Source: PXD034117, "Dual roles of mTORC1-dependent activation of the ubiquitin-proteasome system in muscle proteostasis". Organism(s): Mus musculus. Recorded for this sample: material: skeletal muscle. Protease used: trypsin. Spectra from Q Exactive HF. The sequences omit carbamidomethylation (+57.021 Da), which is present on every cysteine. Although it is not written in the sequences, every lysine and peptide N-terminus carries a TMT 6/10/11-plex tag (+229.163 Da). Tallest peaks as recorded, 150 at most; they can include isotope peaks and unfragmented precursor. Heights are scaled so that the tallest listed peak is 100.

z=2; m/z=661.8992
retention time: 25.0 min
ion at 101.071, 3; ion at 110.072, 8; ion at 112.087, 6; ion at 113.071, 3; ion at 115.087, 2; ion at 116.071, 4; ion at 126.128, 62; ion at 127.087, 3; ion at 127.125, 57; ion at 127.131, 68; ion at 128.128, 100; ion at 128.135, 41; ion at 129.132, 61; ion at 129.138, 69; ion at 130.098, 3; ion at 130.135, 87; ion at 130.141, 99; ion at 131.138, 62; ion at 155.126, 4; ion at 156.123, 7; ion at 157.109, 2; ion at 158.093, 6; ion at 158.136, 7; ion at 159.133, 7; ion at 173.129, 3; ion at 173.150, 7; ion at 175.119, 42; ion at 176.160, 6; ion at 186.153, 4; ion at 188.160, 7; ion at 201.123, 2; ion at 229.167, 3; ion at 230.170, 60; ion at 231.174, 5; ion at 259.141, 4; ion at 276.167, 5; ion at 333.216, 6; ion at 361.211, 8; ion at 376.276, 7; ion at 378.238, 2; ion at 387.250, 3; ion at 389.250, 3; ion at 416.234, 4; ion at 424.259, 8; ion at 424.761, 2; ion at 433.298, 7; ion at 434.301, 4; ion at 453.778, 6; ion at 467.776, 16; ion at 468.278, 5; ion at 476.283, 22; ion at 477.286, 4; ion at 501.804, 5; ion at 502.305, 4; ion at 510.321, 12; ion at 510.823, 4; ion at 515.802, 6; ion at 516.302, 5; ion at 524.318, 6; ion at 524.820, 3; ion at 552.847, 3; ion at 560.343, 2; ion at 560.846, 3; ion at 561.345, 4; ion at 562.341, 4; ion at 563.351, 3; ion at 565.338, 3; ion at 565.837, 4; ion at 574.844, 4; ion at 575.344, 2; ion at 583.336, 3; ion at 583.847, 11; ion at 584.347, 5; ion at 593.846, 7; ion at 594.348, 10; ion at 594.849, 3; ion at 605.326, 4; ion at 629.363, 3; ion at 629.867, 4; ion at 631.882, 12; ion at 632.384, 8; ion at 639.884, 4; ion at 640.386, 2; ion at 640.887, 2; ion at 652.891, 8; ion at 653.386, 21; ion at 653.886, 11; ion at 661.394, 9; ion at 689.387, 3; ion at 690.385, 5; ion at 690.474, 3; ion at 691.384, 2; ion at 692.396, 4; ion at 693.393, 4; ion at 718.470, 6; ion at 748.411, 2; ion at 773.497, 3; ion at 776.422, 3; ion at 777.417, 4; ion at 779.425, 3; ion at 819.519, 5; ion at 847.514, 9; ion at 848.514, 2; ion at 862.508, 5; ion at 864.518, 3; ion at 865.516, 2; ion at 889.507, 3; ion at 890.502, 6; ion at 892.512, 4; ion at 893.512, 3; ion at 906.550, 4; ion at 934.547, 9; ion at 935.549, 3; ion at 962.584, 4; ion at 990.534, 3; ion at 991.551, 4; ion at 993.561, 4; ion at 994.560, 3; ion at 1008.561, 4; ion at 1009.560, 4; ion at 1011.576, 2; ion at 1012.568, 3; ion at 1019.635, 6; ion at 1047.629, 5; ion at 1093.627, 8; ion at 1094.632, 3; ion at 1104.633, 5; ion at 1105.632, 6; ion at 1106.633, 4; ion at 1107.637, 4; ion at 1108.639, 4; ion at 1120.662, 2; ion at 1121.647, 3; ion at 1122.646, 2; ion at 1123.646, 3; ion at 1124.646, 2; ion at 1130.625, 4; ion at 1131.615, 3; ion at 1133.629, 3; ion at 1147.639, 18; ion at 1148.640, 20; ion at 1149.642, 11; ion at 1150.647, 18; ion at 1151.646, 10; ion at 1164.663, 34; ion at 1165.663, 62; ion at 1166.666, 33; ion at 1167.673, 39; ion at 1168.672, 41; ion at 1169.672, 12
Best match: MKESITR
Confidence in the match: 0.99
Modifications: only the fixed ones | Molecular formula: C51[13C]8H105N13[15N]2O16S | Precursor mass error: +3.4 ppm | Explained intensity: 60% | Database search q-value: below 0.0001 | Taxon: Mus musculus | Neutral mass: 1321.784 Da | Order taken from the database: none
What each peak is:
immonium R-NH3	112.087
reporter ion	126.128
reporter ion	127.125
reporter ion	127.131
reporter ion	128.128
reporter ion	128.135
reporter ion	129.132
reporter ion	129.138
reporter ion	130.135
reporter ion	130.141
reporter ion	131.138
y1-H2O	157.109
y1-NH3	158.093
y1	175.119
whole tag	230.170
whole tag M+1	231.174
y2-NH3	259.141
y2	276.167
a1	333.216
b1	361.211
y3	389.250
b4(2+)	467.776
b4(2+) M+1	468.278
y4	476.283
y4 M+1	477.286
b5-NH3(2+)	515.802
b5-NH3(2+) M+1	516.302
b5(2+)	524.318
b5(2+) M+1	524.820
b6-H2O(2+)	565.837
b6(2+)	574.844
b6(2+) M+1	575.344
y5	605.326
p-H2O(2+)	652.891
p-NH3(2+)	653.386
p-NH3(2+) M+1	653.886
a2	690.474
b2	718.470
a3	819.519
b3	847.514
b3 M+1	848.514
a4	906.550
b4	934.547
b4 M+1	935.549
y6	962.584
a5	1019.635
b5	1047.629